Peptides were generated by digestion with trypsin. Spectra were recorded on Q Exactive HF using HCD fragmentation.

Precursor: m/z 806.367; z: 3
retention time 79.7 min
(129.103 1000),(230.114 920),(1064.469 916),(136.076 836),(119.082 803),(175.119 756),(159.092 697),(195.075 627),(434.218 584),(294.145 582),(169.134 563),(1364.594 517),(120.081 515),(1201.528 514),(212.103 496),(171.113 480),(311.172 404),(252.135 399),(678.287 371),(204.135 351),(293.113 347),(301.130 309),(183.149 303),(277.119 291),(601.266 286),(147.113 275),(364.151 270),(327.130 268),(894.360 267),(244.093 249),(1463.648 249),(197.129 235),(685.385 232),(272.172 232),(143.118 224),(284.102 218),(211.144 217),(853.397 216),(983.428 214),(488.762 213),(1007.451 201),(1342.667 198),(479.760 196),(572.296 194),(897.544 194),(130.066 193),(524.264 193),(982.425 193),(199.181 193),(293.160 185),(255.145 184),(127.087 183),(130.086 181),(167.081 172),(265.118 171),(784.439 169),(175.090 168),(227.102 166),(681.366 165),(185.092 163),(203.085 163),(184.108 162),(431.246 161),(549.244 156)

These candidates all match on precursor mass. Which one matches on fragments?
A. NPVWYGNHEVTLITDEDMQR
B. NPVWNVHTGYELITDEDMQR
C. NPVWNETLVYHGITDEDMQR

Answer: C (NPVWNETLVYHGITDEDMQR).

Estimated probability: 99%
Explained peaks: imm Y = 136.076, internal GI-CO = 143.118, imm W = 159.092, internal PV-CO = 169.134, internal GI = 171.113, y_1+ = 175.119, a_2+ = 184.108, b_2-NH3+ = 195.075, internal PV = 197.129, b_2+ = 212.103, internal NE = 244.093, b_3-H2O+ = 293.160, b_3-NH3+ = 294.145, internal WN = 301.130, b_3+ = 311.172, y_3+ = 434.218, y_4+ = 549.244, y_10++ = 601.266, y_5+ = 678.287, y_7+ = 894.360, y_8+ = 1007.451, y_9+ = 1064.469, y_10+ = 1201.528, y_11+ = 1364.594, y_12+ = 1463.648